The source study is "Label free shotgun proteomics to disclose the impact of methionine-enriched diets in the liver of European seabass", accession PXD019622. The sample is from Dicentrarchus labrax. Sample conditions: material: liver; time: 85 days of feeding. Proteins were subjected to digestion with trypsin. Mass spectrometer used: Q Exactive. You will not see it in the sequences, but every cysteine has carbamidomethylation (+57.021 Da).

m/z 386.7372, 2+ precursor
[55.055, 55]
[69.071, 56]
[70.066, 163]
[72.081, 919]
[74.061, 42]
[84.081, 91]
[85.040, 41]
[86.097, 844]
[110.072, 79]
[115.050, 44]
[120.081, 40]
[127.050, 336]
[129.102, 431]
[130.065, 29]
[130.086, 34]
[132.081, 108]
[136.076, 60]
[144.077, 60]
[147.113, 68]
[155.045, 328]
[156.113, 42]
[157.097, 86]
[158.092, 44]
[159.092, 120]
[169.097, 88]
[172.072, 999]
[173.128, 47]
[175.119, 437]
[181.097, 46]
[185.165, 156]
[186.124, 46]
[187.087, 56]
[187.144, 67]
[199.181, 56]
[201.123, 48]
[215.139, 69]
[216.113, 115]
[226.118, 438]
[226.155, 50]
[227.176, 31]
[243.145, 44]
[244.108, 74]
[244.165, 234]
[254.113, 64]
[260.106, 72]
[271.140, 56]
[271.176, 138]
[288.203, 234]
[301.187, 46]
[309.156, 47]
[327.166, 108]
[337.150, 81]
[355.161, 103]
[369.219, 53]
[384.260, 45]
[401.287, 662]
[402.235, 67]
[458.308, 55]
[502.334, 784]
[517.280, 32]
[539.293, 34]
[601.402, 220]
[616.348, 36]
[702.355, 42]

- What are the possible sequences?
  GNVTLLR
Conf.: near certain

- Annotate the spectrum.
  y1	175.119
y2	288.203
y3	401.287
y4	502.334
y5	601.402
b2	172.072
b3	271.140
y1-NH3	158.092
y2-NH3	271.176
y3-NH3	384.260
b2-NH3	155.045
b3-NH3	254.113
b4-NH3	355.161
a2	144.077
a3	243.145
VT-CO internal	173.128
TL-CO internal	187.144
LL-CO internal	199.181
VT internal	201.123
TL internal	215.139
LL internal	227.176
imm. V	72.081
imm. T	74.061
imm. L/I	86.097

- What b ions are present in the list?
  b2 and b3.

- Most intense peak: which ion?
  m/z 172.072, ion b2, the first 2 residues (GN), charge 1+.